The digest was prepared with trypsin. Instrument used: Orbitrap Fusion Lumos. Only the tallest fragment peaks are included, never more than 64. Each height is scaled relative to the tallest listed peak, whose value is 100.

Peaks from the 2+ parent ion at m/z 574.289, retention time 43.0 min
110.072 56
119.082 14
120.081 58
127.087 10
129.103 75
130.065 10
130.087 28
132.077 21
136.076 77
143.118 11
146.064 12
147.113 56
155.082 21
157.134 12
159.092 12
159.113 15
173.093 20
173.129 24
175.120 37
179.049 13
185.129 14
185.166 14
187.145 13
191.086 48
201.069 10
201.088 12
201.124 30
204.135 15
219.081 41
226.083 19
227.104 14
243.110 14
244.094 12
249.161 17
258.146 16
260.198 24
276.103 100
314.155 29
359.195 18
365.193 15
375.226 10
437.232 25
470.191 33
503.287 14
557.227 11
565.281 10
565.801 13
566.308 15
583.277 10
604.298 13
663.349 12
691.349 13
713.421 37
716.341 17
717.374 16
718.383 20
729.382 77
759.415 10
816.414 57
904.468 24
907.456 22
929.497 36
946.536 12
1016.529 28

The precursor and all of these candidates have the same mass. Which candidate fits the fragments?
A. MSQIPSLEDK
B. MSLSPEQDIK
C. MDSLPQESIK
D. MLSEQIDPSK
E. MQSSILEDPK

Candidate B. Matched ions (b and y): 4 for A, 10 for B, 3 for C, 3 for D and 3 for E.

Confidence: confident
Explained peaks: {"729.38": "y(6)", "129.10": "y(1)-H2O", "816.41": "y(7)", "147.11": "y(1)", "191.09": "a(2)", "219.08": "b(2)", "929.50": "y(8)", "470.19": "int(PEQD)", "314.16": "b(3)-H2O", "1016.53": "y(9)", "130.09": "y(1)-NH3", "260.20": "y(2)", "365.19": "y(6)++", "503.29": "y(4)", "375.23": "y(3)", "583.28": "int(PEQDI)", "201.07": "b(2)-H2O", "565.28": "prec-H2O++"}